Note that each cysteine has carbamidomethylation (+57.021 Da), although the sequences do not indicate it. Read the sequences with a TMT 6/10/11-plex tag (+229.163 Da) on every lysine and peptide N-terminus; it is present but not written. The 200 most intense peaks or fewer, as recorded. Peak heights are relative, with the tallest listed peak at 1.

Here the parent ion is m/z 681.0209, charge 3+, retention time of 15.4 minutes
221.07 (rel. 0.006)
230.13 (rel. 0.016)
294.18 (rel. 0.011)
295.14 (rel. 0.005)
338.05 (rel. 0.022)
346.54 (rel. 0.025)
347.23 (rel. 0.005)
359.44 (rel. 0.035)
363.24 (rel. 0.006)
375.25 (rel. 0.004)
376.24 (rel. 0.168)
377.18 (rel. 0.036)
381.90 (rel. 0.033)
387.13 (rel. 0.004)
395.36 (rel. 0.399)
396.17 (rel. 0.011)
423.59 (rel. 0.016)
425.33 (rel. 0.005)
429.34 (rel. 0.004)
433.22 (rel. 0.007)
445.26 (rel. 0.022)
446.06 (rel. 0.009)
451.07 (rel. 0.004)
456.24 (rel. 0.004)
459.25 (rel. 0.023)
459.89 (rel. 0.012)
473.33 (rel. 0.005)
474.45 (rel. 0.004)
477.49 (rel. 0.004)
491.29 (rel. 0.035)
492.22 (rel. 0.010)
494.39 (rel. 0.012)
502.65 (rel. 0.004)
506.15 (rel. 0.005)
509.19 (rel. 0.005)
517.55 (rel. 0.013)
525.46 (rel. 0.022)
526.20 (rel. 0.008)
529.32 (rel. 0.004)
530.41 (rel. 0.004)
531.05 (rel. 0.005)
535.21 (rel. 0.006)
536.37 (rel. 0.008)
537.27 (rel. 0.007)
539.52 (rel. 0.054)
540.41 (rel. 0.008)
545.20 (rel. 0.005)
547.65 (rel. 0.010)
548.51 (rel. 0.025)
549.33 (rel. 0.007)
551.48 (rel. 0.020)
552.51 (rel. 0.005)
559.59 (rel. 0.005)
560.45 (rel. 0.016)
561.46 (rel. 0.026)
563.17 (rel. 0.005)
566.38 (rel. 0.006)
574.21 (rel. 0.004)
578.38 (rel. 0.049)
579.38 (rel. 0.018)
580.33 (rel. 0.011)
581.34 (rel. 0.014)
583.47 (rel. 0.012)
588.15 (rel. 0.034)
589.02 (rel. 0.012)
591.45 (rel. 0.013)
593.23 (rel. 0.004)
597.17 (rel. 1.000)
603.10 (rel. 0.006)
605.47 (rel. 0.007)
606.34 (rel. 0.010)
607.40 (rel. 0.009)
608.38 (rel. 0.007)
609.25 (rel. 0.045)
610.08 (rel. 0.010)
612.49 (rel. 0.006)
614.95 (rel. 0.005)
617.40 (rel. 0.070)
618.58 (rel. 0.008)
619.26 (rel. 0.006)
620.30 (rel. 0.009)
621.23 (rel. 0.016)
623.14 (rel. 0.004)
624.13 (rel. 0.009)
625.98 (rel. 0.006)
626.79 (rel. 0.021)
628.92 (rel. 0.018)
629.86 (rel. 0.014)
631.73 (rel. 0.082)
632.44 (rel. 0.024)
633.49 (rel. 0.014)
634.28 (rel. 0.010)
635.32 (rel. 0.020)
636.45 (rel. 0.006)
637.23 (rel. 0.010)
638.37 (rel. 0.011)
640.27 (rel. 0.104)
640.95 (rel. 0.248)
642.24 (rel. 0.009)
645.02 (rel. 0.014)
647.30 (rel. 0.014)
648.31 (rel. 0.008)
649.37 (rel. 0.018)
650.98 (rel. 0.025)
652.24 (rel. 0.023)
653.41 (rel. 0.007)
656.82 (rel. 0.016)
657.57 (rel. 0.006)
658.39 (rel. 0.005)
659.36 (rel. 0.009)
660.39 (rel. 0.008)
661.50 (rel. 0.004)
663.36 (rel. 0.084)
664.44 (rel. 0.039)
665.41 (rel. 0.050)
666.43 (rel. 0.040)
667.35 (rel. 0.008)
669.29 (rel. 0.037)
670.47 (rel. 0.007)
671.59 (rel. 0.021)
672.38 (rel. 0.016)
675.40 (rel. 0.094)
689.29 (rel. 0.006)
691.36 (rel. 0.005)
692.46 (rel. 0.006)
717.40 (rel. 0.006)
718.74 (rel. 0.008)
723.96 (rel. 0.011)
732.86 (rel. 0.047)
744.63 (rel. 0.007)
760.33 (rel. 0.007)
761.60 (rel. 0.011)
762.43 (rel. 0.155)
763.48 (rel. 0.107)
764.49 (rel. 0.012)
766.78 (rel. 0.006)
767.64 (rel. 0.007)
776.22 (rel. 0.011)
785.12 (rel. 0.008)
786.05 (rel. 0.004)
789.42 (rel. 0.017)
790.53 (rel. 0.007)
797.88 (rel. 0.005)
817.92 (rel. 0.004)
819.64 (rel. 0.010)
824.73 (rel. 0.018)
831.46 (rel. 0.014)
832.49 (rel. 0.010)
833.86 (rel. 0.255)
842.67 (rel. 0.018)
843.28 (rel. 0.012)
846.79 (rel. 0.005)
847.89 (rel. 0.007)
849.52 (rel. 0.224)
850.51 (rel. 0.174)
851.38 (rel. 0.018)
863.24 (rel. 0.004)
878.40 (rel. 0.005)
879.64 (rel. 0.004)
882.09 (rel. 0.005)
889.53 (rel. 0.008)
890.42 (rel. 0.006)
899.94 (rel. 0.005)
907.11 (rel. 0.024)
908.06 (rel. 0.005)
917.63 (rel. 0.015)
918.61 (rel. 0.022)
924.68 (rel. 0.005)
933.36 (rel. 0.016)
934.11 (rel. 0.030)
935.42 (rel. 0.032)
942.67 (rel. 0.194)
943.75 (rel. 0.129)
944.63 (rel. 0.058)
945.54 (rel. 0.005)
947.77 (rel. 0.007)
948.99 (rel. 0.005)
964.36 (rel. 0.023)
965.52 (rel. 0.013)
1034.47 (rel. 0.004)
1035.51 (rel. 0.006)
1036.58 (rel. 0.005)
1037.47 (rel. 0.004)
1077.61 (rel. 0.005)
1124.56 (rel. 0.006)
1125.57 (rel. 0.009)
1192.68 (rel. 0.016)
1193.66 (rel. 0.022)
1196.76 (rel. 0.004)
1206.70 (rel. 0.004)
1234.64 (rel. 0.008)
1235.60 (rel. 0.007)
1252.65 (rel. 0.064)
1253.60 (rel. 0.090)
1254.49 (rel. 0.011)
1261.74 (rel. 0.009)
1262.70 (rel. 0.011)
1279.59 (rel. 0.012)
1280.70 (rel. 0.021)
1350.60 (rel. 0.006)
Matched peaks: y1 +K 376.24, y2 +D 491.29, y3 +S 578.38, y4 +S 665.41, y5 +P 762.43, y5++ 381.90, y6 +S 849.52, y10 1252.65, y10++ 626.79, b3++ +KSD 395.36, b5++ +GA 459.25, b6++ +C 539.52, b7++ +D 597.17, b8++ +S 640.27, b12++ 833.86, b8-H2O++ or b8-NH3++ 631.73, y1 13C 377.18, y2 13C 492.22, y3 13C 579.38
Peptide call: KSDGACDSPSSDK, 99%
Molecular formula: C75[13C]12H144N19[15N]3O31S | Calculated mass: 2040.0402 Da | Precursor mass error: +0.3 ppm | Cleavages seen: 9 of 12 | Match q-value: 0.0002 | Protein: Tyrosine-protein kinase BAZ1B (BAZ1B, Q9UIG0) | Protein positions: 151-163 | Taxon: Homo sapiens | Residues the ladder does not order: K1-D3, G4-A5

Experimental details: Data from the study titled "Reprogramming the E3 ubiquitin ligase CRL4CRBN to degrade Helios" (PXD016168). The sample analysed here came from Homo sapiens. The sample: run type: fraction series; strain: Jurkat; material: cells; health: T-cell acute lymphoblastic leukemia cell line; time: 4 hours; tmt channels: vehicle (DMSO) x3, ALV1 1 µM, ALV2 1 µM; fraction: 15. Protease: trypsin. Spectra were recorded on Orbitrap Fusion Lumos using CID fragmentation. Expect fragment mass errors of up to 0.5 m/z.